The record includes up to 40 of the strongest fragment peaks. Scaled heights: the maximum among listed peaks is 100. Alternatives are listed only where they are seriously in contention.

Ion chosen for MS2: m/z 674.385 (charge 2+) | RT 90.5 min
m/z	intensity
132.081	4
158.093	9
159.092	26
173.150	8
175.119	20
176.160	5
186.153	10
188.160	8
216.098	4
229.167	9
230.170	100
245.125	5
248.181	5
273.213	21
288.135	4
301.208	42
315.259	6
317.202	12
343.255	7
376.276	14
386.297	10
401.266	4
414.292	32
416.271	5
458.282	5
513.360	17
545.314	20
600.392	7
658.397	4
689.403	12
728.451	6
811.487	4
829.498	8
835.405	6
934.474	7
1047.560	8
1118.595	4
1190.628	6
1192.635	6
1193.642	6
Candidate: (tmt)-AIVSQTWASR (0.99)
Monoisotopic mass: 1346.7509 Da
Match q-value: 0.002
Neutral mass: 1346.755 Da
Fragment matches:
158.093  y(1)-NH3+
159.092  immonium W
175.119  y(1)+
216.098  internal-SQ
230.170  intact tag
245.125  y(2)-NH3+
273.213  a(1)+
288.135  internal-TW
301.208  b(1)+
386.297  a(2)+
414.292  b(2)+
513.360  b(3)+
600.392  b(4)+
728.451  b(5)+
811.487  b(6)-H2O+
829.498  b(6)+
835.405  y(7)+
934.474  y(8)+
1047.560  y(9)+

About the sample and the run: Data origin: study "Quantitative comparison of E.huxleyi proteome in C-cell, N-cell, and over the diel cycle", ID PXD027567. The biological material was derived from Emiliania huxleyi. Cleaved with trypsin. Mass spectrometer: Q Exactive HF. Fragmentation method: HCD.